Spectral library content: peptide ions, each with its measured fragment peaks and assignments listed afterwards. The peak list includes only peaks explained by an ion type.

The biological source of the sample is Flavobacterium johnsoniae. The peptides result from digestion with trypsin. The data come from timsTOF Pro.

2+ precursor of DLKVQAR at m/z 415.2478
	246.153; I=2 (y2)
	301.189; I=6 (y5^2)
	339.206; I=2 (b3-H2O)
	356.207; I=2 (y3-H2O)
	357.188; I=2 (y3-NH3)
	357.733; I=4 (y6^2)
	374.217; I=37 (y3)
	456.282; I=6 (b4)
	473.283; I=100 (y4)
	556.346; I=2 (a5)
	567.320; I=5 (b5-NH3)
	584.349; I=7 (b5)
	601.379; I=82 (y5)
	714.463; I=1 (y6)
Probability correct: 0.98